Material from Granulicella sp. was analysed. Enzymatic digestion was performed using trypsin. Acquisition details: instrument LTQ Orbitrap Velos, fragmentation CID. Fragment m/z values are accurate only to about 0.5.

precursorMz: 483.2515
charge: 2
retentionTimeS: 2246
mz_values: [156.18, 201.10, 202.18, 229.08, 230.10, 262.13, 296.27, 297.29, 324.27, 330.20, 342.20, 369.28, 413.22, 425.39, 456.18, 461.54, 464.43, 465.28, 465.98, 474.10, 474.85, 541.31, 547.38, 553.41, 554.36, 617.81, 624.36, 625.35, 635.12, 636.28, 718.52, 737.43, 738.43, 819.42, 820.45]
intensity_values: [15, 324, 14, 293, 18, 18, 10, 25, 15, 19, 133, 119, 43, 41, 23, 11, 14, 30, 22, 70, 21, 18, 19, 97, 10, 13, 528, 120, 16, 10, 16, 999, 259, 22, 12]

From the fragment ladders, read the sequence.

Precursor m/z 483.2515, charge 2+, neutral mass 964.488 Da.

Reading from the C-terminal end, the y series starts at water plus a proton (19.018):
y2 262.13: +243.11 = maybe D + K/Q, or E + N, or G + W, or R + S; order not shown
y3 425.39: +163.26 = Y
y4 553.41: +128.02 = K/Q
y5 624.36: +70.95 = A
y6 737.43: +113.07 = L/I
From the end of the y ladder to the whole peptide (MH+): 228.07 = maybe D + L/I, or E + V, or M + P, or N + N; order not shown

Beginning at a proton (1.007), read the b ions from the N-terminus:
b2 229.08: +228.07 = maybe D + L/I, or E + V, or M + P, or N + N; order not shown
b3 342.20: +113.12 = L/I
b4 413.22: +71.02 = A
b5 541.31: +128.09 = K/Q
b7 819.42: +278.11 = maybe D + Y, or F + M, or M + M(+15.99); order not shown
Mass difference, last b ion to MH+ minus H2O: 128.07 = K/Q

Across the two ladders, b 819.42 to the complement of y 262.13: 115.05 = D

From these steps alone: (228.07 Da)LA(K/Q)YD(K/Q). Leu and Ile weigh the same, so both are written L.

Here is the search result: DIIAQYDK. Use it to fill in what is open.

DI weighs 228.111, for the gap of 228.07.
The whole peptide comes to 964.487 Da, against 964.488 measured.

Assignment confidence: very high
Fragment annotation: 201.10 -> a2, 229.08 -> b2, 262.13 -> y2, 342.20 -> b3, 369.28 -> y6(2+), 413.22 -> b4, 425.39 -> y3, 541.31 -> b5, 553.41 -> y4, 554.36 -> y4 isotope, 624.36 -> y5, 625.35 -> y5 isotope, 737.43 -> y6, 738.43 -> y6 isotope, 819.42 -> b7, 820.45 -> b7 isotope